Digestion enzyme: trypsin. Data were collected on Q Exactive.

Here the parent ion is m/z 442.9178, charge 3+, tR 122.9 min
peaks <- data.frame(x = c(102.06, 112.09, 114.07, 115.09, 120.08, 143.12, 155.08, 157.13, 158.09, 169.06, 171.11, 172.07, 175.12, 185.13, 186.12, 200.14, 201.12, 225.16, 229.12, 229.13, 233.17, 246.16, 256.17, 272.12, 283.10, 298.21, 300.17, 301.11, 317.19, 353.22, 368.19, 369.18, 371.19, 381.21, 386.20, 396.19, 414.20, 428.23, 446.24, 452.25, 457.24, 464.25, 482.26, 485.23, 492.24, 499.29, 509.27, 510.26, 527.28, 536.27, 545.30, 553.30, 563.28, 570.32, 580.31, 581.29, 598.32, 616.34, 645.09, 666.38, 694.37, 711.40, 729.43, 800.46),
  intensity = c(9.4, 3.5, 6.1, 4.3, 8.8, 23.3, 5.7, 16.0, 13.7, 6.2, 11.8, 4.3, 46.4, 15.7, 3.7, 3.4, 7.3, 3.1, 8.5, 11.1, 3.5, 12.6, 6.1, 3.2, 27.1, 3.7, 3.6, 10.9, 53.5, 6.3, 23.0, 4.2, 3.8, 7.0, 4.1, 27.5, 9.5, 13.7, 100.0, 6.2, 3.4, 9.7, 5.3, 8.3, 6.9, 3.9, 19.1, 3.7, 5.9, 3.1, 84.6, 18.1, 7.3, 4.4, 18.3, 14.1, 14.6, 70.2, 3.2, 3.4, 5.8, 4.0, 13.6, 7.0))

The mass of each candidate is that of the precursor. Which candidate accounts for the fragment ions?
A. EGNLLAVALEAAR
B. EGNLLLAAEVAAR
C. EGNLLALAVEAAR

C = EGNLLALAVEAAR. b and y ions matched in the spectrum: 10 for A, 10 for B and 13 for C.

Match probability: 99%
Peak labels: 175.12 y1 +R, 246.16 y2 +A, 317.19 y3 +A, 446.24 y4 +E, 545.30 y5 +V, 616.34 y6 +A, 729.43 y7 +L, 800.46 y8 +A, 301.11 b3 +EGN, 414.20 b4 +L, 527.28 b5 +L, 598.32 b6 +A, 711.40 b7 +L, 158.09 y1-NH3, 229.13 y2-NH3, 300.17 y3-NH3, 428.23 y4-H2O, 169.06 b2-H2O, 283.10 b3-H2O, 396.19 b4-H2O, 509.27 b5-H2O, 580.31 b6-H2O, 581.29 b6-NH3, 694.37 b7-NH3, 102.06 a1, 386.20 a4, 499.29 a5, 570.32 a6, 143.12 internal AV-CO, 157.13 internal LA-CO, 171.11 internal AV, 172.07 internal GN, 185.13 internal LA, 201.12 internal VE-CO, 229.12 internal VE, 256.17 internal ALA, 272.12 internal EAA, 298.21 internal LLA, 371.19 internal AVEA, 112.09 R-NH3 immonium